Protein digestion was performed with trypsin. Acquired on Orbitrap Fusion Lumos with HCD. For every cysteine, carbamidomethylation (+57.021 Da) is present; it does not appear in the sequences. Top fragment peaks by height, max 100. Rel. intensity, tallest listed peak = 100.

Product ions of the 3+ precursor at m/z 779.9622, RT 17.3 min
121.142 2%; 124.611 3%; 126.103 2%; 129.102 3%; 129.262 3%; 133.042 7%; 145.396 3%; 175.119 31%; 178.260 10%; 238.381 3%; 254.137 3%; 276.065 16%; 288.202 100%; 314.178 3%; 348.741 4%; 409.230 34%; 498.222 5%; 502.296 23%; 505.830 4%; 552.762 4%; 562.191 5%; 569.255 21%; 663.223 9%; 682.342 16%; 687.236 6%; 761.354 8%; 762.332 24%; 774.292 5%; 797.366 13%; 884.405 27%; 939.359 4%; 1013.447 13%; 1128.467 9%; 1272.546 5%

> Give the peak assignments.
133.04 a1, 175.12 y1, 276.07 b2, 409.23 y3, 498.22 y8-H2O++, 562.19 b10++, 569.26 y4, 663.22 b12++, 682.34 y5, 687.24 b6-NH3, 774.29 precursor-NH3+++, 797.37 y6, 884.41 y7, 939.36 y16++, 1013.45 y8, 1128.47 y9

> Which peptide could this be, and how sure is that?
CDGQKDCSDGSDESDLCPHR
ID confidence: secure, 99%
Other contenders: n/a

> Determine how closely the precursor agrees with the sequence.
That is an error of -1.9 ppm, since the calculated m/z is 779.9637.

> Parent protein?
Low-density lipoprotein receptor-related protein 2 (Lrp2, A2ARV4), residues 3534 to 3553.